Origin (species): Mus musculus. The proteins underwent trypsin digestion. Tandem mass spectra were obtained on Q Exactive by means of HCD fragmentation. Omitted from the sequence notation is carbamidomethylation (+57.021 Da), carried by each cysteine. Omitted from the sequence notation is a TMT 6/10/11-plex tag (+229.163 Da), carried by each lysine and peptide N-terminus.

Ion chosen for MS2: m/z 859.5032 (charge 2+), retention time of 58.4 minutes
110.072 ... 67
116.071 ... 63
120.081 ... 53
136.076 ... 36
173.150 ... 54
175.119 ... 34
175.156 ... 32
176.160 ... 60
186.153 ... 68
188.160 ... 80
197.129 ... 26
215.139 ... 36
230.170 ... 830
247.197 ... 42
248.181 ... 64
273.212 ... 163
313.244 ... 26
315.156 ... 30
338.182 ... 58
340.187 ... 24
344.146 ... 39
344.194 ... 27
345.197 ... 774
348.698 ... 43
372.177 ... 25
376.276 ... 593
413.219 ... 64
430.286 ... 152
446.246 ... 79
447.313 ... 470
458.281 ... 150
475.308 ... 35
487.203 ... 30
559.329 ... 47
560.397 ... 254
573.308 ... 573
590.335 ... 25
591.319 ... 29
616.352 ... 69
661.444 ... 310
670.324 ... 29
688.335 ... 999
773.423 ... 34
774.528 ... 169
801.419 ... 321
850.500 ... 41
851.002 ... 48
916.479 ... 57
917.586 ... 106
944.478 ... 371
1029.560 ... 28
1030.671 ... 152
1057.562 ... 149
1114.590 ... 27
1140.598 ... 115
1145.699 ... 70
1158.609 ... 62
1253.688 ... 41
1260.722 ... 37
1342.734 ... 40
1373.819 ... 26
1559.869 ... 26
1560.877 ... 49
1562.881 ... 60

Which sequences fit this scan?
1. DIDDLE[+14.0157]LTLAK 90%

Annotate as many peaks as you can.
b4 688.34
intact tag 230.17
b1 345.20
y1 376.28
b3 573.31
y2 447.31
b6 944.48
b5 801.42
y4 661.44
y3 560.40
y5 774.53
a2 430.29
y7 1030.67
b2 458.28
b7 1057.56
b8-H2O 1140.60
y6 917.59
y8 1145.70
b8 1158.61
a6 916.48
p-H2O²⁺+i 851.00
p-H2O²⁺ 850.50
b9-H2O 1253.69
b10 1342.73
int IDD 344.15
y9 1260.72
int LT 215.14
a5 773.42
int DDLE[+14.0157] 487.20
b4-H2O 670.32
a7 1029.56
int LT-H2O 197.13
y10 1373.82
int DLE[+14.0157] 372.18

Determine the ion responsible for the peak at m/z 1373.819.
The ion y10 accounts for m/z 1373.819: the last 10 residues (IDDLELTLAK), charge 1+.

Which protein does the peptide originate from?
Myosin-2 (Myh2, G3UW82), residues 960 to 970 (not unique: other genes encoding it, 7).

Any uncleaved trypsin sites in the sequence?
No missed cleavages.